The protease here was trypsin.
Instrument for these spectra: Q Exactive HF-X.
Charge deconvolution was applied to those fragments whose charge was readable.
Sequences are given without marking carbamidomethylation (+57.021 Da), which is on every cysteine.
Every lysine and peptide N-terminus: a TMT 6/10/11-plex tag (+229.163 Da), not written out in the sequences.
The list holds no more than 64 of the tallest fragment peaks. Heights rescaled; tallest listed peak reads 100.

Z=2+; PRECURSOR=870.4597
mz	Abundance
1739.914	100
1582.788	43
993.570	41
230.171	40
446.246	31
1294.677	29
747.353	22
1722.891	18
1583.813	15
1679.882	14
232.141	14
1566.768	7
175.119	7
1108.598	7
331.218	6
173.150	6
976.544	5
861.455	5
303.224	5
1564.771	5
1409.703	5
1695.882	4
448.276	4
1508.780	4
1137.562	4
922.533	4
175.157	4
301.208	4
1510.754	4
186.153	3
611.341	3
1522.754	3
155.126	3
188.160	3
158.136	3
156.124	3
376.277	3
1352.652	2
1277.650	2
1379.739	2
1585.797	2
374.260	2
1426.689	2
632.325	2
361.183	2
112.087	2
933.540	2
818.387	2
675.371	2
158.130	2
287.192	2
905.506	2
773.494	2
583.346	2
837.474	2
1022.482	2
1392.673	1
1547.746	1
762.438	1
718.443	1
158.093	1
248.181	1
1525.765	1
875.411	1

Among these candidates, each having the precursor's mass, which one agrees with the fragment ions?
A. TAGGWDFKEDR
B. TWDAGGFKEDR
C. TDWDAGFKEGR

The answer is C.

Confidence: confident, 99%
Peaks accounted for:
112.087	imm. R-NH3
158.093	y1-NH3
175.119	y1
230.171	whole tag
232.141	y2
303.224	a1
331.218	b1
361.183	y3
446.246	b2
632.325	b3
718.443	y4
747.353	b4
818.387	b5
861.455	precursor-H2O++
875.411	b6
905.506	y6-NH3
922.533	y6
976.544	y7-NH3
993.570	y7
1022.482	b7
1108.598	y8
1277.650	y9-NH3
1294.677	y9
1379.739	b8
1392.673	y10-NH3
1409.703	y10
1508.780	b9
1739.914	precursor